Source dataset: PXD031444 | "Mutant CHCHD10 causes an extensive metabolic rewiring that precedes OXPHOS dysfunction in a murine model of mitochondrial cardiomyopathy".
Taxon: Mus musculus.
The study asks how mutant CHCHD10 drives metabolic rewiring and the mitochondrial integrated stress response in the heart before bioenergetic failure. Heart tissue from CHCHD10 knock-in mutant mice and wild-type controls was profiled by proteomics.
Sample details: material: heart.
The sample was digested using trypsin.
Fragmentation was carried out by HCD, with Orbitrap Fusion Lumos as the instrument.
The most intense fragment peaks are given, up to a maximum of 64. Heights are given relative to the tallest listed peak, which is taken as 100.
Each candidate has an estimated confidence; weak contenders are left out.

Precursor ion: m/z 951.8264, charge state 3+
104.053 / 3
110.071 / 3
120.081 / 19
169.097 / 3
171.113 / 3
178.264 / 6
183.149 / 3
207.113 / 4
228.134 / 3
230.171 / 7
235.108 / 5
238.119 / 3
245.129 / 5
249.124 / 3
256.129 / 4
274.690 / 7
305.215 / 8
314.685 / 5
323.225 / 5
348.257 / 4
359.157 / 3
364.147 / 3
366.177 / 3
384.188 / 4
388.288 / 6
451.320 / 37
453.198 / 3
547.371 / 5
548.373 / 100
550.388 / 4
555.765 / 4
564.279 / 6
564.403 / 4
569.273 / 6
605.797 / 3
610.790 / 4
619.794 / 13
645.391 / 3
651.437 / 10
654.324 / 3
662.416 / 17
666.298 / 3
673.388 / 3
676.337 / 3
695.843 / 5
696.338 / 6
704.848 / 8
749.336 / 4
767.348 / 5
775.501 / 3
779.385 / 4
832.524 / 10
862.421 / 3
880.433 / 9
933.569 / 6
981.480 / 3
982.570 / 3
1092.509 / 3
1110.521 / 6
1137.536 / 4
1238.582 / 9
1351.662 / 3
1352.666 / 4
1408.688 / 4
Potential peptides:
- TPGTWSHITEQIGMFSFTGLNPK(+304.21) (prob. 99%)
Modifications: a TMTpro tag on K23 | Molecular formula: C124[13C]7H198N30[15N]2O37S | Monoisotopic mass: 2852.4492 Da | Mass error: +2.9 ppm | Share of listed intensity explained: 76% | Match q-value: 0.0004 | Protein: Aspartate aminotransferase, cytoplasmic (Got1, P05201) | Taxon: Mus musculus | Neutral mass: 2852.457 Da | Residues the ladder does not order: T1-G3, T4-H7, M14-F17
Labelled peaks:
mz,ion
104.05,imm M
110.07,imm H
120.08,imm F
171.11,a2
207.11,int. FS-CO
228.13,a3
235.11,int. FS
238.12,b3-H2O
249.12,int. FT
256.13,b3
274.69,y2²⁺
305.22,intact tag
359.16,int. TEQ
451.32,y1
548.37,y2
555.77,b10²⁺
610.79,b11-H2O²⁺
619.79,b11²⁺
645.39,y3-NH3
662.42,y3
666.30,int. PGTWSH
676.34,b12²⁺
695.84,b13-H2O²⁺
696.34,b13-NH3²⁺
704.85,b13²⁺
749.34,b7-H2O
767.35,b7
775.50,y4
832.52,y5
862.42,b8-H2O
880.43,b8
933.57,y6
981.48,b9
1092.51,b10-H2O
1110.52,b10
1238.58,b11
1351.66,b12
1352.67,b12 iso1
1408.69,b13